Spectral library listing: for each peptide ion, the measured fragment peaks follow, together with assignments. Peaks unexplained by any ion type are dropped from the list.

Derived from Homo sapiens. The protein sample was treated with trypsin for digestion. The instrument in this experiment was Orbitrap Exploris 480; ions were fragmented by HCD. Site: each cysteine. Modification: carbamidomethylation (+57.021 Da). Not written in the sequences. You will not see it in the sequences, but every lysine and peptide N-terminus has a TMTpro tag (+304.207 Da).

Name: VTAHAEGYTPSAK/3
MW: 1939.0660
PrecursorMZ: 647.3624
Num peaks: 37
110.0713 100 imm. H
136.0756 9 imm. Y
157.0970 3 internal PS-CO
185.0920 3 internal PS
199.1076 2 internal TP
201.0870 3 internal AE
209.1033 5 internal AH
258.1084 5 internal AEG
305.2142 8 cleaved tag
322.1395 2 internal GYT
353.7244 5 y4++
357.2167 58 b4++
376.2878 3 a1
392.7354 25 b5++
404.2826 9 b1
451.3197 18 y1
457.2566 21 b6++
476.7618 2 b7-H2O++
485.7673 34 b7++
487.3202 3 b2-H2O
505.3304 13 b2
522.3570 16 y2
548.3724 6 a3
558.3567 7 b3-H2O
567.2989 2 b8++
576.3673 72 b3
608.8176 4 b9-H2O++
609.3890 22 y3
685.4315 6 a4
688.4290 2 y4-H2O
706.4418 45 y4
713.4266 12 b4
784.4643 4 b5
807.4891 7 y5
913.5062 2 b6
970.5303 3 b7
1027.5765 2 y7
Reliability: firm, 99%

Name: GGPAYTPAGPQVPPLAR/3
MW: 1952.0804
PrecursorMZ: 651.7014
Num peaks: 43
136.0757 74 imm. Y
141.1022 17 internal PA-CO
155.0815 6 internal GP
169.0971 15 internal PA
175.1189 15 y1
198.1237 5 internal PQ-CO
199.1076 2 internal TP
211.1441 2 internal PL
226.1186 43 internal PQ
246.1560 4 y2
247.1076 3 internal YT-H2O
265.1187 3 internal YT
277.1763 7 y5++
283.1401 12 internal GPQ
305.2143 4 cleaved tag
308.1969 4 internal PPL
325.1871 6 internal PQV
362.2359 10 b1
379.2340 5 internal PPLA
382.2079 3 internal GPQV
419.2573 34 b2
439.2662 7 y8++
451.2301 7 internal PAGPQ
456.2929 11 y4
516.3094 2 b3
536.3186 19 y5-NH3
550.2987 6 internal PAGPQV
553.3456 100 y5
559.3524 24 a4
587.3471 88 b4
722.4158 21 a5
750.4108 39 b5
763.4454 5 y7-NH3
780.4727 7 y7
823.4627 5 a6
833.4474 9 b6-H2O
851.4581 23 b6
877.5252 26 y8
934.5469 28 y9
1005.5839 15 y10
1019.5487 3 b8
1076.5697 3 b9
1102.6373 30 y11
Reliability: firm, 99%

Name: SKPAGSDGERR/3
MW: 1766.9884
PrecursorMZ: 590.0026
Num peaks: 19
112.0869 13 imm. R-NH3
157.1084 6 y1-H2O
158.0924 7 y1-NH3
175.1189 100 y1
259.1456 5 y4++
305.2146 12 cleaved tag
331.2201 8 y2
392.2467 7 b1
412.7780 8 b2++
500.2564 8 y4-NH3
517.2840 20 y4
583.9995 8 precursor-H2O+++
626.3643 6 b7++
719.3887 5 b9++
719.8904 5 b9++ isotope
788.9257 5 b10-NH3++
789.4242 6 b10-NH3++ isotope
927.4300 5 y9-NH3
944.4542 4 y9
Reliability: good, 95%